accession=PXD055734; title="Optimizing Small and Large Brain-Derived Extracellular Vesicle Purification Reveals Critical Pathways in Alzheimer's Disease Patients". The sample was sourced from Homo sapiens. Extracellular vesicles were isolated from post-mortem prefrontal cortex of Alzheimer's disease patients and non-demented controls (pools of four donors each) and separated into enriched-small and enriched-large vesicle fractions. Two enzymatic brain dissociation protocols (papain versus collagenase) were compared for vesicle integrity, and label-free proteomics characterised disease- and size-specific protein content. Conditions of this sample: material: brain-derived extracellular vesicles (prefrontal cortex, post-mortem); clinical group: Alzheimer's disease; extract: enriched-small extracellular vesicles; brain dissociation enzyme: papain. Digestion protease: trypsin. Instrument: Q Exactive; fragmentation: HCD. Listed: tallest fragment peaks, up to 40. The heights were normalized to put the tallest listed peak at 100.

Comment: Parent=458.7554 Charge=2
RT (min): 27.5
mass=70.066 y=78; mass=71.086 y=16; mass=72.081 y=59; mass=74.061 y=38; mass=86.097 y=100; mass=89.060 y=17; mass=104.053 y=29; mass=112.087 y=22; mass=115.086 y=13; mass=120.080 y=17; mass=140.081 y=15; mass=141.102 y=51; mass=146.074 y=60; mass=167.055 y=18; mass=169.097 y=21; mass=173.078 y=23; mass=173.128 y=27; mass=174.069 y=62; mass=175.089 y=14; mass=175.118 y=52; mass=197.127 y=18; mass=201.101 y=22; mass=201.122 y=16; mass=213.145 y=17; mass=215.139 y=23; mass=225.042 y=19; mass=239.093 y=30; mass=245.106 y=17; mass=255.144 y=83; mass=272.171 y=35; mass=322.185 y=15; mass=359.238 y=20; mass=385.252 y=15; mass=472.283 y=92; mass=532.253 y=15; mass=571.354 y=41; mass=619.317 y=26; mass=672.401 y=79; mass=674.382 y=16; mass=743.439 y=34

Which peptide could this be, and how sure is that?
KC[Carbamidomethyl]GVISPR
Chance of being right: 0.90
Competing matches: none

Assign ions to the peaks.
86.097 Imm-L/I
472.283 y4
255.144 y2-NH3
70.066 Imm-P
72.081 Imm-V
175.118 y1
571.354 y5
272.171 y2
112.087 Imm-R-NH3

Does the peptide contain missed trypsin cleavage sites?
It contains 1, located after K1.

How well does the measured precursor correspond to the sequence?
Since the calculated m/z is 458.7553, the error works out to +0.2 ppm.

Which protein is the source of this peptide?
Small ribosomal subunit protein uS8 (RPS15A, P62244), residues 71 to 78.

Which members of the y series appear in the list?
y1, y2, y4 and y5.